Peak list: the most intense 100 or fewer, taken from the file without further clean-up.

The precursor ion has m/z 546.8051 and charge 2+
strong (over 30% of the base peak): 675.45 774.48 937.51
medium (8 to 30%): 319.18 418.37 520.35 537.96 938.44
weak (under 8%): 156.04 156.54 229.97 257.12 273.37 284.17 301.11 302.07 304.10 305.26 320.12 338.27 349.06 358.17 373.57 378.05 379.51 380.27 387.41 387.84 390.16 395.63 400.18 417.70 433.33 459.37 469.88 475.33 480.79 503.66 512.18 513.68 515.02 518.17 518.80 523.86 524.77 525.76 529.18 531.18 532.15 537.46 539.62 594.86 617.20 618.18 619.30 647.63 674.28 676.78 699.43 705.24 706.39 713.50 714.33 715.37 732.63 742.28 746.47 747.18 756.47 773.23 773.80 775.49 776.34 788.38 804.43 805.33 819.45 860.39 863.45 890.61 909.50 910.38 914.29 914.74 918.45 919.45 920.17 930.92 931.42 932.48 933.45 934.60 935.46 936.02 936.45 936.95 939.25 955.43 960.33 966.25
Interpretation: [TMTpro]-LGAEVYH, low / [TMTpro]-IGAEVYH, low
The I/L forms fit the peaks equally well.
Fragment annotation under the best match:
ion	m/z
y1	156.04
y2-H2O	301.11
y2	319.18
b1	418.37
b2	475.33
parent-H2O 2+	537.96
y6 or b4	675.45
a5	746.47
b5	774.48
b5 isotope	775.49
a6	909.50
b6	937.51
b6 isotope	938.44

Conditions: The analysed material came from Mus musculus. Experimental condition: material: retina; mixed conditions: nine mouse strains at 4, 12 and 18 months, both sexes, plus pooled carrier channel. Digestion was done with trypsin. Instrument: Orbitrap Eclipse; fragmentation: CID. MS2 resolution: low (0.5 m/z tolerance).